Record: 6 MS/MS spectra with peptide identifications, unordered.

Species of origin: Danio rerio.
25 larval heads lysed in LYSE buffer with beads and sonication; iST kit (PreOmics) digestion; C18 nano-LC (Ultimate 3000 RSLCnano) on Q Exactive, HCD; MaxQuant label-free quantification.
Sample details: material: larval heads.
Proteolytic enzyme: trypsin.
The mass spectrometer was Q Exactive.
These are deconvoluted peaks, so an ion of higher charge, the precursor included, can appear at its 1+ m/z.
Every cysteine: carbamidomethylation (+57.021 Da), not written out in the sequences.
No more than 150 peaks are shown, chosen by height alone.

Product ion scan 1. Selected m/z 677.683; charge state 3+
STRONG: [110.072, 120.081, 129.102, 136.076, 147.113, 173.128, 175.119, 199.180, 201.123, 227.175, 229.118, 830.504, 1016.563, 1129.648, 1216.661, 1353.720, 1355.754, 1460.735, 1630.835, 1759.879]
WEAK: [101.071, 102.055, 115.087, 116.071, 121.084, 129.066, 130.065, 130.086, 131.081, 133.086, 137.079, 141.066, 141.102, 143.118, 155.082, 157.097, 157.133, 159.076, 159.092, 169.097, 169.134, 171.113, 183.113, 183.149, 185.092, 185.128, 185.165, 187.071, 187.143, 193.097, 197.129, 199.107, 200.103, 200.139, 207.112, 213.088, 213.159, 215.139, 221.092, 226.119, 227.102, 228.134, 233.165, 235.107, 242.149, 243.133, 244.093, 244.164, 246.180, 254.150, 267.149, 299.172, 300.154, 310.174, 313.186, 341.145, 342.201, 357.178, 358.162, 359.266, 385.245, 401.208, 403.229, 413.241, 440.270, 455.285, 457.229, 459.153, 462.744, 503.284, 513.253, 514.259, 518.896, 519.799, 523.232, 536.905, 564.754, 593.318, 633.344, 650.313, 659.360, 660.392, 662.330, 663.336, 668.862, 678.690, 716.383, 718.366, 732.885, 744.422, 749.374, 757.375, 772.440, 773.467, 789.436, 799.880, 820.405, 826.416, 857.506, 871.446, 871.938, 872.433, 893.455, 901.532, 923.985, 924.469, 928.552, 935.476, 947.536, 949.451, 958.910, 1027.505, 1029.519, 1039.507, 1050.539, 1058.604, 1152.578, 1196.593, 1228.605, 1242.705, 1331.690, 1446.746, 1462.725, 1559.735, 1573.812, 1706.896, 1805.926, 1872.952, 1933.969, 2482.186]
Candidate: ASLEGLEDAVALTRSDLDR (confidence 99%)
Peak identities: 175.119 y(1), 403.229 y(3), 1216.661 y(11), 1331.690 y(12), 1460.735 y(13), 1573.812 y(14), 1630.835 y(15), 1759.879 y(16), 1872.952 y(17), 159.076 b(2), 871.446 b(17)(2+), 141.066 b(2)-H2O, 254.150 b(3)-H2O, 131.081 a(2), 244.164 a(3), 242.149 internal AVA, 300.154 internal LEG, 357.178 internal DAVA, 358.162 internal LED, 385.245 internal VALT, 413.241 internal LEGL, 102.055 immonium E

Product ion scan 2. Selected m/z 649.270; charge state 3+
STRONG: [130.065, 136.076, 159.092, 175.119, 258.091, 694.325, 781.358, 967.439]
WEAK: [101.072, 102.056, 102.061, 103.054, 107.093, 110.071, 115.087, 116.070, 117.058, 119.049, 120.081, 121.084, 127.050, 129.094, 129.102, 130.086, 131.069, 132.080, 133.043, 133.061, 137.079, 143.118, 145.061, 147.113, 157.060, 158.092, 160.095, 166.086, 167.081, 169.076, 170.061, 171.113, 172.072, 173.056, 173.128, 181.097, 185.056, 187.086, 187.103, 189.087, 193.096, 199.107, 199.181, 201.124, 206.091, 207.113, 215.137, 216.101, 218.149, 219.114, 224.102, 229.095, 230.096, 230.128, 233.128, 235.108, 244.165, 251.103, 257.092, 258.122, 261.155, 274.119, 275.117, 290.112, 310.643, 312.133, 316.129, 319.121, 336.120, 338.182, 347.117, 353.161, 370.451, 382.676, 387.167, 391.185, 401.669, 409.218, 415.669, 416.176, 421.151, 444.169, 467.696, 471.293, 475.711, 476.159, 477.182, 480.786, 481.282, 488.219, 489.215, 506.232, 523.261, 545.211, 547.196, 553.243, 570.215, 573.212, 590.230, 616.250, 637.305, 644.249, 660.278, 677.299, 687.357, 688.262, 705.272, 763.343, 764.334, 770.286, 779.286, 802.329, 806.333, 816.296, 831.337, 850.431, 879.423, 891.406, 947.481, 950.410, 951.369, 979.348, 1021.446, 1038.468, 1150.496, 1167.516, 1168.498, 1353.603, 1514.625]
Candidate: GDYPCWEAWSGNNAYR (confidence 99%)
Peak identities: 175.119 y(1), 338.182 y(2), 409.218 y(3), 523.261 y(4), 637.305 y(5), 694.325 y(6), 781.358 y(7), 391.185 y(7)(2+), 967.439 y(8), 1038.468 y(9), 1167.516 y(10), 1353.603 y(11), 677.299 y(11)(2+), 173.056 b(2), 336.120 b(3), 779.286 b(6), 158.092 y(1)-NH3, 506.232 y(4)-NH3, 310.643 y(5)-NH3(2+), 763.343 y(7)-H2O, 764.334 y(7)-NH3, 950.410 y(8)-NH3, 475.711 y(8)-NH3(2+), 1021.446 y(9)-NH3, 1150.496 y(10)-NH3, 145.061 a(2), 172.072 internal GN, 207.113 internal AY-CO, 230.096 internal PC-CO, 230.128 internal AW-CO, 235.108 internal AY, 258.091 internal PC, 258.122 internal AW, 274.119 internal WS, 316.129 internal WE, 319.121 internal CW-CO, 347.117 internal CW, 387.167 internal WEA, 421.151 internal YPC, 444.169 internal PCW, 476.159 internal CWE, 547.196 internal CWEA, 573.212 internal PCWE, 644.249 internal PCWEA, 102.056 immonium E, 133.043 immonium C(cam), 136.076 immonium Y, 159.092 immonium W, 137.079 immonium Y+i, 160.095 immonium W+i

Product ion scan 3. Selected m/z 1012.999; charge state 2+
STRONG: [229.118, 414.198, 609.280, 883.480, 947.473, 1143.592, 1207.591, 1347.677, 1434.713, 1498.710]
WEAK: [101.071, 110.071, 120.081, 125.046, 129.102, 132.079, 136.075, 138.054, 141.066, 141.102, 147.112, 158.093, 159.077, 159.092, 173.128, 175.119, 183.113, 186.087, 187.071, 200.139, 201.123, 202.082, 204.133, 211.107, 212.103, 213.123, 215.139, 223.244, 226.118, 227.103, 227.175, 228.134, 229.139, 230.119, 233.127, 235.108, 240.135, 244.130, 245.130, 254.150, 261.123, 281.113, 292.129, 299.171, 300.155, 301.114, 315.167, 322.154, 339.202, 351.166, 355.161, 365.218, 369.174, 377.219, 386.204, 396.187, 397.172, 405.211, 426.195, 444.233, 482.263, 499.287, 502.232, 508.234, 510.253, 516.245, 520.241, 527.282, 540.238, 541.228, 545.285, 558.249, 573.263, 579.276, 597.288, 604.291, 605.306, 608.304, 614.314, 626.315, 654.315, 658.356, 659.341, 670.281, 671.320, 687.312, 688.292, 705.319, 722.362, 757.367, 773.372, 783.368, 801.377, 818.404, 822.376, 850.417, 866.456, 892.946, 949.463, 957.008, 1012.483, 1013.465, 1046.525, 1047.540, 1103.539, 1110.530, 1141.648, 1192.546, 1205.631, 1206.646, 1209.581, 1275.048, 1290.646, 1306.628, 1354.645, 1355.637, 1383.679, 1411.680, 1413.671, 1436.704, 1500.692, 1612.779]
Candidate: LDANISGFPYPQITWM(ox)R (confidence 99%)
Peak identities: 175.119 y(1), 322.154 y(2), 508.234 y(3), 609.280 y(4), 722.362 y(5), 850.417 y(6), 947.473 y(7), 1110.530 y(8), 1207.591 y(9), 1411.680 y(11), 1498.710 y(12), 229.118 b(2), 300.155 b(3), 414.198 b(4), 527.282 b(5), 614.314 b(6), 818.404 b(8), 158.093 y(1)-NH3, 444.233 y(3)-CH4SO, 545.285 y(4)-CH4SO, 883.480 y(7)-CH4SO, 1143.592 y(9)-CH4SO, 1347.677 y(11)-CH4SO, 1434.713 y(12)-CH4SO, 211.107 b(2)-H2O, 396.187 b(4)-H2O, 397.172 b(4)-NH3, 510.253 b(5)-NH3, 597.288 b(6)-NH3, 801.377 b(8)-NH3, 201.123 a(2), 386.204 a(4), 499.287 a(5), 159.077 internal DA-CO, 186.087 internal AN, 187.071 internal DA, 200.139 internal NI-CO, 215.139 internal IT, 226.118 internal PQ, 228.134 internal NI, 233.127 internal PY-CO, 245.130 internal FP, 261.123 internal PY, 292.129 internal SGF, 299.171 internal ANI, 301.114 internal DAN, 315.167 internal NIS, 339.202 internal PQI, 405.211 internal ISGF, 101.071 immonium Q, 120.081 immonium F, 136.075 immonium Y, 159.092 immonium W, 229.139 internal NI+i, 230.119 b(2)+i

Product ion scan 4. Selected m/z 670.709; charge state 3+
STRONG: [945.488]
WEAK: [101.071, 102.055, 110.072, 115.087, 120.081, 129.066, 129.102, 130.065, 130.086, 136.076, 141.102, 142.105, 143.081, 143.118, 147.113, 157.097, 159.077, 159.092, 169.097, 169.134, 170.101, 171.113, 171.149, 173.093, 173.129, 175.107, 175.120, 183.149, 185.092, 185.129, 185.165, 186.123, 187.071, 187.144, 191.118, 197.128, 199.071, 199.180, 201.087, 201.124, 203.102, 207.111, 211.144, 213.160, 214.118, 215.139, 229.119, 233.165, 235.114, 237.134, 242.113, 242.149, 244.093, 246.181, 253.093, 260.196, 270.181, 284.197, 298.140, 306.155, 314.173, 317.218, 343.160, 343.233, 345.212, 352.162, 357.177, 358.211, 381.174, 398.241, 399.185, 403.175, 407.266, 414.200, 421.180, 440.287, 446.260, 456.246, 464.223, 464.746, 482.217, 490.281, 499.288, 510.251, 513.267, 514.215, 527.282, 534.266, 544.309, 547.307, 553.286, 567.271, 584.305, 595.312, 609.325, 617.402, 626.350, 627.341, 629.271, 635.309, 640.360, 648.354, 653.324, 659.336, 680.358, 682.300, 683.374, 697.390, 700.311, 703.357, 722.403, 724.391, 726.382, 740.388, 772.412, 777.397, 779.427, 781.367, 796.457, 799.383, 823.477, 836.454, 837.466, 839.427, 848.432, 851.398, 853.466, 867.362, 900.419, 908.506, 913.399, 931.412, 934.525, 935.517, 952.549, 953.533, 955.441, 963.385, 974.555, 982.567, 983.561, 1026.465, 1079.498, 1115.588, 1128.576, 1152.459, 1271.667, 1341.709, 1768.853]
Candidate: VLAVNELGVGLPAETTEAVK (confidence 99%)
Peak identities: 147.113 y(1), 246.181 y(2), 317.218 y(3), 446.260 y(4), 547.307 y(5), 648.354 y(6), 777.397 y(7), 848.432 y(8), 945.488 y(9), 1115.588 y(11), 213.160 b(2), 284.197 b(3), 626.350 b(6), 796.457 b(8), 952.549 b(10), 129.102 y(1)-H2O, 130.086 y(1)-NH3, 627.341 y(13)-H2O(2+), 609.325 b(6)-NH3, 722.403 b(7)-NH3, 779.427 b(8)-NH3, 935.517 b(10)-NH3, 185.165 a(2), 141.102 internal PA-CO, 143.118 internal AV-CO, 157.097 internal GV, 169.097 internal PA, 171.113 internal AV, 173.093 internal AE-CO, 175.107 internal TT-CO, 183.149 internal LP-CO, 185.092 internal TT-H2O, 185.129 internal LA, 186.123 internal VN-CO, 201.087 internal AE, 203.102 internal TT, 211.144 internal LP, 214.118 internal VN, 244.093 internal NE, 270.181 internal LGV, 298.140 internal PAE, 343.160 internal VNE, 357.177 internal NEL, 398.241 internal LAVN, 399.185 internal PAET, 414.200 internal AVNE, 456.246 internal VNEL, 102.055 immonium E, 142.105 internal PA-CO+i, 170.101 internal PA+i

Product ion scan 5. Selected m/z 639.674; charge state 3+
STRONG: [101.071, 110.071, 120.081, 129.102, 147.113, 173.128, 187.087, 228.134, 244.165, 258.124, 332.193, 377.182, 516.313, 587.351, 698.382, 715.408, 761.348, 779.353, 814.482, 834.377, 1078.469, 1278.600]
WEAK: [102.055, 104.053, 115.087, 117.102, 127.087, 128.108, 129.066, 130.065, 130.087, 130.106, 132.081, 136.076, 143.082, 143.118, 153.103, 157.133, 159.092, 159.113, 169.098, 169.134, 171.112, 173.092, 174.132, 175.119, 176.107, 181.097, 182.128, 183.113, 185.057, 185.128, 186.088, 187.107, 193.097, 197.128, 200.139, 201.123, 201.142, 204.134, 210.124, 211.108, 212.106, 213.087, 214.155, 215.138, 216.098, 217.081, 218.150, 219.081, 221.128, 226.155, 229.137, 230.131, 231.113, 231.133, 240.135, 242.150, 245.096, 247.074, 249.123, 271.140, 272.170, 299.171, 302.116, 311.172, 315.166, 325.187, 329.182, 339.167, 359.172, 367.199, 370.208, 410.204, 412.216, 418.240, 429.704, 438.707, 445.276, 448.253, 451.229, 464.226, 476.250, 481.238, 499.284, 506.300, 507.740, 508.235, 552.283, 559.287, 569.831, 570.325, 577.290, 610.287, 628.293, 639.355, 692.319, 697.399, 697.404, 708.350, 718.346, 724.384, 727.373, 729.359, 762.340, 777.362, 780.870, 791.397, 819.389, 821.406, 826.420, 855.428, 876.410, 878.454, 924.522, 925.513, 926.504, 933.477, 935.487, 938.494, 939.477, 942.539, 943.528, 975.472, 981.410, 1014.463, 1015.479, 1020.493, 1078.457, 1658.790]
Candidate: FTQVTDSPVQVQAAINAK (confidence 99%)
Peak identities: 147.113 y(1), 218.150 y(2), 332.193 y(3), 445.276 y(4), 516.313 y(5), 587.351 y(6), 715.408 y(7), 814.482 y(8), 942.539 y(9), 569.831 y(11)(2+), 249.123 b(2), 377.182 b(3), 476.250 b(4), 692.319 b(6), 779.353 b(7), 876.410 b(8), 975.472 b(9), 129.102 y(1)-H2O, 130.087 y(1)-NH3, 200.139 y(2)-H2O, 201.123 y(2)-NH3, 315.166 y(3)-NH3, 499.284 y(5)-NH3, 570.325 y(6)-NH3, 698.382 y(7)-NH3, 925.513 y(9)-NH3, 231.113 b(2)-H2O, 359.172 b(3)-H2O, 559.287 b(5)-H2O, 761.348 b(7)-H2O, 221.128 a(2), 448.253 a(4), 271.140 internal QAA, 299.171 internal VQA, 311.172 internal TQV-H2O, 325.187 internal PVQ, 329.182 internal TQV, 370.208 internal VQAA, 412.216 internal SPVQ, 101.071 immonium Q, 120.081 immonium F, 130.106 y(1)-H2O+i, 201.142 y(2)-H2O+i

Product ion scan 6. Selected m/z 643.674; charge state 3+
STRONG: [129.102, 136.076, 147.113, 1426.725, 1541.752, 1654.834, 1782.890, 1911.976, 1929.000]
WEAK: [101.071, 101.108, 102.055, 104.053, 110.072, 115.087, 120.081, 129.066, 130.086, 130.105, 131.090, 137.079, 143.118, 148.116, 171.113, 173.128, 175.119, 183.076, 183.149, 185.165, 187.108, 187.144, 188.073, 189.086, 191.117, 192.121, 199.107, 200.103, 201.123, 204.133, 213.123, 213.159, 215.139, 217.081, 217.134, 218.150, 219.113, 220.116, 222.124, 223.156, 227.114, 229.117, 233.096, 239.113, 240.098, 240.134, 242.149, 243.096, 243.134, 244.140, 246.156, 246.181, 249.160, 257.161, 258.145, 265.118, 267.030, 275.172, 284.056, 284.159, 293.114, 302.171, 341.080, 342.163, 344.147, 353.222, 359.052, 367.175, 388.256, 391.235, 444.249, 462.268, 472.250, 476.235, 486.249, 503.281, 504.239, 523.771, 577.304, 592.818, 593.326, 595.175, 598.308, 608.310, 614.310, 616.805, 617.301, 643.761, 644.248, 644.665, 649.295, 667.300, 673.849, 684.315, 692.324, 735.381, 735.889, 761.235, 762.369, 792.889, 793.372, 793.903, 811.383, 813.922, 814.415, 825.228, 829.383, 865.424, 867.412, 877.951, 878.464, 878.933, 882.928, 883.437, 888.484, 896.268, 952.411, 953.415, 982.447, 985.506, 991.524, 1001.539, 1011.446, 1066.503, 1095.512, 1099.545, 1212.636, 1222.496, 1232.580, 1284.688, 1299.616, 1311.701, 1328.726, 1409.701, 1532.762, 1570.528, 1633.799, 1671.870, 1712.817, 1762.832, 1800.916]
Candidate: SRVEIERDNLVDDLQK (confidence 99%)
Peak identities: 147.113 y(1), 275.172 y(2), 388.256 y(3), 503.281 y(4), 793.903 y(13)(2+), 472.250 b(4), 985.506 b(8), 1099.545 b(9), 1212.636 b(10), 1311.701 b(11), 1426.725 b(12), 1541.752 b(13), 1654.834 b(14), 1782.890 b(15), 129.102 y(1)-H2O, 130.086 y(1)-NH3, 257.161 y(2)-H2O, 258.145 y(2)-NH3, 227.114 b(2)-NH3, 598.308 b(10)-NH3(2+), 1409.701 b(12)-NH3, 762.369 b(13)-H2O(2+), 1929.000 prec, 185.165 internal LV-CO, 201.123 internal VE-CO, 213.159 internal LV, 215.139 internal EI-CO, 229.117 internal VE, 242.149 internal LQ, 243.134 internal EI, 344.147 internal DDL, 101.071 immonium Q, 101.108 immonium K, 102.055 immonium E, 130.105 y(1)-H2O+i, 131.090 y(1)-NH3+i, 148.116 y(1)+i